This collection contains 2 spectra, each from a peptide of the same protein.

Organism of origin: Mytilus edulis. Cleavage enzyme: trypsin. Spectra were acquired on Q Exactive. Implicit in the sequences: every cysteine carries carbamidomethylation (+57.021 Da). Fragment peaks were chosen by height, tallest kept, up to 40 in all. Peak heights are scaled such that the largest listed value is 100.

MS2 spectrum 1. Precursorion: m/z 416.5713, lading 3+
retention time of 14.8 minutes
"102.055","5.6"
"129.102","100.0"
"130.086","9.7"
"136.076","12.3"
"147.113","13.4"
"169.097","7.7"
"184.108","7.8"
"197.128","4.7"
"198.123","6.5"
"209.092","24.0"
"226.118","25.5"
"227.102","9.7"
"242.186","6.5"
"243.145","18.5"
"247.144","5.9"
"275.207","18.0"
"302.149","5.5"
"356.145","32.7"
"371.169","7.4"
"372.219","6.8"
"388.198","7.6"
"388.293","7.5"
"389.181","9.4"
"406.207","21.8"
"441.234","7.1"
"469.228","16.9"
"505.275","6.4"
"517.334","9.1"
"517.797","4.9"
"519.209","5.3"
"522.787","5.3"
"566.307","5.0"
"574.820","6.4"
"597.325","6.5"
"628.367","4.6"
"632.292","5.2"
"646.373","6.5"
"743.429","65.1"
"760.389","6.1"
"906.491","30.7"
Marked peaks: y1 +K (147.113), y2 +K (275.207), y3 +I (388.293), y4 +E (517.334), y5 +E (646.373), y6 +P (743.429), y6^2+ (372.219), y7 +Y (906.491), y8^2+ +K (517.797), y9^2+ +N (574.820), b4 (505.275), y1-H2O (129.102), y1-NH3 (130.086), y5-H2O (628.367), y9-NH3^2+ (566.307), internal-PEE (356.145), internal-NKY (406.207), internal-PEEI (469.228), internal-YPEE (519.209), internal-PEEIK (597.325), immonium E (102.055), immonium Y (136.076)
Candidate sequences:
1. VNKYPEEIKK - 0.99

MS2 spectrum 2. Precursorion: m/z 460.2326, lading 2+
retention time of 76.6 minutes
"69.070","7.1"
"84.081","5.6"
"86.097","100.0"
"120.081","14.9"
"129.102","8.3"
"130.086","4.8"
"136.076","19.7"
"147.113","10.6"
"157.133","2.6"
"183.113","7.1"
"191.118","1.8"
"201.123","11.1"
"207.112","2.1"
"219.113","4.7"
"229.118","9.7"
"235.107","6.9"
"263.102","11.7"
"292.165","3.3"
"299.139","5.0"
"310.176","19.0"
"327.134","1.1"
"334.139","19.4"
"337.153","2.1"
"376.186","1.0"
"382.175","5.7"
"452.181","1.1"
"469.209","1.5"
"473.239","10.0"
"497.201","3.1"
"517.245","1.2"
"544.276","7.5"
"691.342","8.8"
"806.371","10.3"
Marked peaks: y1 +K (147.113), y2 +Y (310.176), y3 +Y (473.239), y4 +A (544.276), y5 +F (691.342), y6 +D (806.371), b2 +ID (229.118), b3 +F (376.186), y1-H2O (129.102), y1-NH3 (130.086), y2-H2O (292.165), a2 (201.123), internal-FA-CO (191.118), internal-AY-CO (207.112), internal-FA (219.113), internal-AY (235.107), internal-DF (263.102), internal-YY-CO (299.139), internal-YY (327.134), internal-DFA (334.139), internal-FAY (382.175), internal-DFAY (497.201), immonium K-NH3 (84.081), immonium L/I (86.097), immonium F (120.081), immonium Y (136.076)
Candidate sequences:
1. IDFAYYK - 0.99

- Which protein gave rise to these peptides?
  ATPeF0D (MEDL_6716, A0A8S3Q7P2).

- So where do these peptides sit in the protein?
  VNKYPEEIKK (42-51), IDFAYYK (52-58).

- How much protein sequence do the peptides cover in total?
  Residues covered: 17; residues in the protein: 177; coverage: 10%.